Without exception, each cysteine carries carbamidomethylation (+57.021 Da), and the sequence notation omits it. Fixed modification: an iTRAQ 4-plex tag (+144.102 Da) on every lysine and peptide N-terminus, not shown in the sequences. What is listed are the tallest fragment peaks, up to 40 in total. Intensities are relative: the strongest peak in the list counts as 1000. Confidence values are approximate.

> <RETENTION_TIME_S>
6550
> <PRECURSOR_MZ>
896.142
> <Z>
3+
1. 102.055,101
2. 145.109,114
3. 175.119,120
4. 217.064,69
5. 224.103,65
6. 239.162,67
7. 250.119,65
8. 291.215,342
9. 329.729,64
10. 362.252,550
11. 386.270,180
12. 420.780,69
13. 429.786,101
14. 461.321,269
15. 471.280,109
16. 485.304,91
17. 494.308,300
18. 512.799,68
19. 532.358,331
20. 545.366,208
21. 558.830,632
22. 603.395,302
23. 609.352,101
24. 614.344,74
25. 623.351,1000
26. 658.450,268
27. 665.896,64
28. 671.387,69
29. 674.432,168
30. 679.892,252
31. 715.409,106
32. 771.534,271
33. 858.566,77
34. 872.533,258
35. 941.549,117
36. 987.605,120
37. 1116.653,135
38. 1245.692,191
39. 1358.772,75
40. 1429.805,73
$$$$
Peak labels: 291.215 y(1), 362.252 y(2), 461.321 y(3), 532.358 y(4), 603.395 y(5), 674.432 y(6), 872.533 y(8), 545.366 b(3), 658.450 b(4), 329.729 b(4)^2, 771.534 b(5), 386.270 b(5)^2, 858.566 b(6), 429.786 b(6)^2, 987.605 b(7), 494.308 b(7)^2, 1116.653 b(8), 558.830 b(8)^2, 1245.692 b(9), 623.351 b(9)^2, 1358.772 b(10), 679.892 b(10)^2, 1429.805 b(11), 715.409 b(11)^2, 941.549 y(9)-98, 471.280 y(9)-98^2, 420.780 b(6)-18^2, 485.304 b(7)-18^2, 614.344 b(9)-18^2, 102.055 imm E, 145.109 intact tag
Plausible peptides: {"KGAILSEEELAAM(+15.99)S(+79.97)PTAAAVAK": "confident, 99%"}
Mods: oxidation on M13 and phosphorylation on S14; Elemental formula: C105[13C]9H197N27[15N]3O39PS; Calculated mass: 2685.4026 Da; Intensity explained: 91%; Bond coverage: 16 of 21; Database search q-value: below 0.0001; From protein: Nucleoprotein TPR (Tpr, F6ZDS4); Species: Mus musculus; Observed mass: 2685.404 Da; Order not shown by the fragments: K1-A3, A12-S14, P15-T16

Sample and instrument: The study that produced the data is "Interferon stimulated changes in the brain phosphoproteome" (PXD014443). The sample under study is from Mus musculus. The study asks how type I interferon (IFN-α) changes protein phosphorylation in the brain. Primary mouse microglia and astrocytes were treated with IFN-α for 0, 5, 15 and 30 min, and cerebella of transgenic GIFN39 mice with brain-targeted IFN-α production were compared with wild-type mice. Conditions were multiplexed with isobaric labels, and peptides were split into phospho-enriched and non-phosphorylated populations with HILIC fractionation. Recorded for this sample: material: primary astrocytes; extract: singly phosphorylated peptides; fraction: 2. Proteolysis: trypsin. Measured on Q Exactive.